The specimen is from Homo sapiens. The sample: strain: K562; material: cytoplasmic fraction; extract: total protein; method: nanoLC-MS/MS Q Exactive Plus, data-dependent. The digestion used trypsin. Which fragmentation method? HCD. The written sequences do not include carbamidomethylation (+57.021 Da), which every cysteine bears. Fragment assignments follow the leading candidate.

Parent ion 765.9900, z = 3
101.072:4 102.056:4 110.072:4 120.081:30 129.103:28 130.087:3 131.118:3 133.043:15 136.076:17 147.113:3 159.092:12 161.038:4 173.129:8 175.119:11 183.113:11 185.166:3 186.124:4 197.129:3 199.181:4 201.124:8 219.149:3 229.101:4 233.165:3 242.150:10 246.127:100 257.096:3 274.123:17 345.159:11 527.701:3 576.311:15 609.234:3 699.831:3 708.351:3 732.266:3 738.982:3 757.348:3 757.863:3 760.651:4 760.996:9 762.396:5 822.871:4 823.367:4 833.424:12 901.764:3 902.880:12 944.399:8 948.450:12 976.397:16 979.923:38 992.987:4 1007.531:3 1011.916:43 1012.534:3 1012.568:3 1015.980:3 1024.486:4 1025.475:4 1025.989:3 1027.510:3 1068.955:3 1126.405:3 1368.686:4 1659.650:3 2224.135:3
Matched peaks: y1+ 175.119 | y5+ 576.311 | y6+ 762.396 | y7+ 833.424 | y8+ 948.450 | y11++ 699.831 | y12++ 757.348 | y13++ 822.871 | y14++ 902.880 | y15++ 976.397 | y16++ 1011.916 | b2+ 274.123 | b3+ 345.159 | b8++ 527.701 | b9++ 609.234 | b11++ 732.266 | y15-CH4SO++ 944.399 | y16-CH4SO++ 979.923 | a1+ 133.043 | a2+ 246.127 | internal TV-CO 173.129 | internal TV-H2O 183.113 | internal TV 201.124 | imm. Y 136.076 | imm. W 159.092 | y13++ 13C 823.367
Putative peptide: CIAM(ox)CMDRYMDAWNTVSR (99%)
Modifications: oxidation on M4
Theoretical neutral mass: 2294.9363 Da
From protein: Mitochondrial import inner membrane translocase subunit Tim13 (TIMM13, Q9Y5L4)
Residues: 65-82
Species: Homo sapiens